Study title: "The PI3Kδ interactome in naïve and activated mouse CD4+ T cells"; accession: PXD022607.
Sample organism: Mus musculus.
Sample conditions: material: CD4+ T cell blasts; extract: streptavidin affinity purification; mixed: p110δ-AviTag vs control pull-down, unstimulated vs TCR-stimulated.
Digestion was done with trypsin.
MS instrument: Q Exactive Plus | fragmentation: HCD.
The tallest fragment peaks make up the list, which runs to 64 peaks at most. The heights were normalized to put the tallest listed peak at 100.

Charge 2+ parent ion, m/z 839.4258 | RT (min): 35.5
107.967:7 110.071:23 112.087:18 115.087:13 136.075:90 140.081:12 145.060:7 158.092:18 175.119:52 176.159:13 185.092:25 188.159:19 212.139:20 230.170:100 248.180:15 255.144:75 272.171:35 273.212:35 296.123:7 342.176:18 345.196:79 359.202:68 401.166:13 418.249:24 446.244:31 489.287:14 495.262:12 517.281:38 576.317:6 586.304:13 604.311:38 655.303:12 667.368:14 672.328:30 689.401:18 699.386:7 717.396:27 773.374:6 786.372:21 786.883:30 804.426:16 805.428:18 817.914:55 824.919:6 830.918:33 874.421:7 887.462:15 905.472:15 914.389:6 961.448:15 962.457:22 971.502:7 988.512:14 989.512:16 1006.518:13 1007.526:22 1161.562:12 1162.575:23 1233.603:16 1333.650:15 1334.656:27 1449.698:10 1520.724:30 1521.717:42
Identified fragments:
112.087,immonium R-NH3
158.092,y1-NH3
175.119,y1
185.092,int. PS
230.170,tag ion
255.144,y2-NH3
272.171,y2
342.176,y3-NH3
345.196,b1
359.202,y3
401.166,int. PSES
418.249,a2
446.244,b2
489.287,a3
517.281,b3
576.317,a4
586.304,b4-H2O
604.311,b4
655.303,y6-NH3
672.328,y6
689.401,a5
699.386,b5-H2O
717.396,b5
773.374,y7
804.426,b6
830.918,p-NH3++
874.421,y8
887.462,b7-H2O
905.472,b7
961.448,y9
988.512,b8-H2O
989.512,b8-H2O 13C
1006.518,b8
1161.562,y11
1333.650,y13
Best candidate: [+229.1629]-DTASLSTTPSESPR (confident, 99%)
Modified residues: a TMT 6/10/11-plex tag on the N-terminus; Elemental formula: C66[13C]4H117N18[15N]O28; Explained intensity: 60%; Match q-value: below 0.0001; Order not shown by the fragments: P9-E11